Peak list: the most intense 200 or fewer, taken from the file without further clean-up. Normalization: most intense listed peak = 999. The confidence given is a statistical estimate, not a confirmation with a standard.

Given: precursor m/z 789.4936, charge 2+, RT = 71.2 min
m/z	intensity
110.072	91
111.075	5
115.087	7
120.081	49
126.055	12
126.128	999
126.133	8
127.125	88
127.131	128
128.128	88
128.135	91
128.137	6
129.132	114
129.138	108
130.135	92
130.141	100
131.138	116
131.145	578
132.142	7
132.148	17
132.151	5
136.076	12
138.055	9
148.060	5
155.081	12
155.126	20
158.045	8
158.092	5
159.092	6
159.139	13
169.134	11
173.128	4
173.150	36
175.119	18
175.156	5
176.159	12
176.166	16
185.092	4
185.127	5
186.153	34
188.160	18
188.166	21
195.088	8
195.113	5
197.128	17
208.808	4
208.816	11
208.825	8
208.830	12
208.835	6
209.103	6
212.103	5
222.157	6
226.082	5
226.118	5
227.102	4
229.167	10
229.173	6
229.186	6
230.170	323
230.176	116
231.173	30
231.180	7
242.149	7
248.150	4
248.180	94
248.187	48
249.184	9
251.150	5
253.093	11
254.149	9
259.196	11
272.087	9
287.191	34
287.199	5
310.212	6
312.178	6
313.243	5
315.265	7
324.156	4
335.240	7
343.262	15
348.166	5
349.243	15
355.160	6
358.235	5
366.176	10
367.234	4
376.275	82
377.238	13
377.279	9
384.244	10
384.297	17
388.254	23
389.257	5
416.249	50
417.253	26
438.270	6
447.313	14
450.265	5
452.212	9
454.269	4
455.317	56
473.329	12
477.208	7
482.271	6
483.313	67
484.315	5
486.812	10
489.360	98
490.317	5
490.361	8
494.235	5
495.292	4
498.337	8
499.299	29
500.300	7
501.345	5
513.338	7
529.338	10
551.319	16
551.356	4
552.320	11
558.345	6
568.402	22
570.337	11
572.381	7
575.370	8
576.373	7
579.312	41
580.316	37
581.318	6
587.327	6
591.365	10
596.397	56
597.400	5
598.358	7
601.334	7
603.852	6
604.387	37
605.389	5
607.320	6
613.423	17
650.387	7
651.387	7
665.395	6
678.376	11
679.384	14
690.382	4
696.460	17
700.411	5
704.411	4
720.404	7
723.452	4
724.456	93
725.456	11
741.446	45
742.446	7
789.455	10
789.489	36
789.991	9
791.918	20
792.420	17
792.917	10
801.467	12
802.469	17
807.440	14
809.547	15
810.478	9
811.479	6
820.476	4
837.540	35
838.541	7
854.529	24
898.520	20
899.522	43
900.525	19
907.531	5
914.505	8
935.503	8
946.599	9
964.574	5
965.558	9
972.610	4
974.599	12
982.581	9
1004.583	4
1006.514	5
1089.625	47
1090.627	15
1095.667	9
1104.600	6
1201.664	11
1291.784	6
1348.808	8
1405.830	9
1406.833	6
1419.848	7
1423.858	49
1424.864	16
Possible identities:
  (+229.16)-GPVLQLHDLK(+229.16) | very strong, 99%
PTMs: a TMT 6/10/11-plex tag on the N-terminus and a TMT 6/10/11-plex tag on K10
Chemical formula: C67[13C]8H126N16[15N]2O18
Precursor mass error: +1.3 ppm
Explained intensity: 69%
Bond coverage: 9 of 9
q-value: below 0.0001
Protein: Cell surface glycoprotein MUC18 (MCAM, P43121)
Residues: 389-398
Protein's organism: Homo sapiens
Precursor neutral mass: 1576.973 Da
Fragment matches:
| m/z | ion |
|---|---|
| 376.275 | y_1 |
| 489.360 | y_2 |
| 604.387 | y_3 |
| 741.446 | y_4 |
| 854.529 | y_5 |
| 982.581 | y_6 |
| 1095.667 | y_7 |
| 1291.784 | y_9 |
| 287.191 | b_1 |
| 384.244 | b_2 |
| 483.313 | b_3 |
| 596.397 | b_4 |
| 724.456 | b_5 |
| 837.540 | b_6 |
| 974.599 | b_7 |
| 1089.625 | b_8 |
| 964.574 | y_6-H2O |
| 965.558 | y_6-NH3 |
| 259.196 | a_1 |
| 455.317 | a_3 |
| 568.402 | a_4 |
| 696.460 | a_5 |
| 809.547 | a_6 |
| 946.599 | a_7 |
| 789.489 | precursor²⁺ |
| 310.212 | PVL internal |
| 366.176 | LHD internal |
| 438.270 | PVLQ internal |
| 494.235 | QLHD internal |
| 551.356 | PVLQL internal |
| 110.072 | H immonium |
| 230.170 | tag ion |
| 126.128 | reporter |
| 126.133 | reporter |
| 127.125 | reporter |
| 127.131 | reporter |
| 128.128 | reporter |
| 128.135 | reporter |
| 128.137 | reporter |
| 129.132 | reporter |
| 129.138 | reporter |
| 130.135 | reporter |
| 130.141 | reporter |
| 131.138 | reporter |
| 131.145 | reporter |
| 111.075 | H immonium 13C |
| 132.142 | reporter 13C |
| 132.148 | reporter 13C |
| 231.173 | tag ion 13C |
| 377.279 | y_1 13C |
| 484.315 | b_3 13C |
| 490.361 | y_2 13C |
| 597.400 | b_4 13C |
| 605.389 | y_3 13C |
| 725.456 | b_5 13C |
| 742.446 | y_4 13C |
| 789.991 | precursor²⁺ 13C |
| 838.541 | b_6 13C |
| 1090.627 | b_8 13C |
Probably co-isolated: (+229.16)-WYVPPEQAK(+229.16), charge 2, m/z 788.45; its peaks: y_2 447.313, y_3 575.370, b_2 579.312, b_3 678.376, y_4 704.411, y_5 801.467, y_6 898.520

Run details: Organism: Homo sapiens. The sample: run type: fraction series; material: cells; fraction: 6. Digestion enzyme: trypsin. Instrument = Q Exactive HF; fragmentation = HCD.